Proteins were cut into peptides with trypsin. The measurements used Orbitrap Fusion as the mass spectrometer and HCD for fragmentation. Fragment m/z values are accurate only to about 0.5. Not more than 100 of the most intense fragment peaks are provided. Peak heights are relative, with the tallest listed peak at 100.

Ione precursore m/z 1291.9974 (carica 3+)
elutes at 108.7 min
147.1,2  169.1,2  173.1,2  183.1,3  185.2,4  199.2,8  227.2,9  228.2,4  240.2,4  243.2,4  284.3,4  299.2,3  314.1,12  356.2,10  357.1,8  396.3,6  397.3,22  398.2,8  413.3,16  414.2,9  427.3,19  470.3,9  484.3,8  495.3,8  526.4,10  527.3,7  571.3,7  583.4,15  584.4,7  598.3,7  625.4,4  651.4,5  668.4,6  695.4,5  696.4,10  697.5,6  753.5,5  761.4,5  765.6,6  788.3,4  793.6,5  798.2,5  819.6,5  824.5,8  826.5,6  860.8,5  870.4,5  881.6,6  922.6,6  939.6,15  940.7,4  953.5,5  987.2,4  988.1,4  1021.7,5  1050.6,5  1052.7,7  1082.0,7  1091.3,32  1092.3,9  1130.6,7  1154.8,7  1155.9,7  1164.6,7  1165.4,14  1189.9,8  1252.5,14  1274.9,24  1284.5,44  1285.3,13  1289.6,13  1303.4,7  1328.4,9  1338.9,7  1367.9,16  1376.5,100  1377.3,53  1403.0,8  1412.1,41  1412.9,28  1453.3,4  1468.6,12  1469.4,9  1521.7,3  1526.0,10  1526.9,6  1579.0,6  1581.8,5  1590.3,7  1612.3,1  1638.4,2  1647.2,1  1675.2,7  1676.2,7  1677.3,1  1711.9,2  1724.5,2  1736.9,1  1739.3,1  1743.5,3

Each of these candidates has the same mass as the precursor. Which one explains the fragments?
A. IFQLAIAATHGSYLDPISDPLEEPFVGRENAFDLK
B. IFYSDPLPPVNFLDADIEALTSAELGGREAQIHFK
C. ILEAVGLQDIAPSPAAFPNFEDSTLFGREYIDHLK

Select C (ILEAVGLQDIAPSPAAFPNFEDSTLFGREYIDHLK). The b and y ion matches total 9 for A, 1 for B and 27 for C.

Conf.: 0.99
Peak labels:
- y1, 147.1
- y3, 397.3
- y5, 625.4
- y9, 1130.6
- y13, 1579.0
- y19++, 1164.6
- y22++, 1284.5
- y24++, 1376.5
- y25++, 1412.1
- y26++, 1468.6
- y27++, 1526.0
- b2, 227.2
- b3, 356.2
- b4, 427.3
- b5, 526.4
- b6, 583.4
- b7, 696.4
- b8, 824.5
- b9, 939.6
- b9++, 470.3
- b10, 1052.7
- y2-NH3, 243.2
- y4-NH3, 495.3
- b21++ or y18++, 1091.3
- y3 M+1, 398.2
- b6 M+1, 584.4
- b9 M+1, 940.7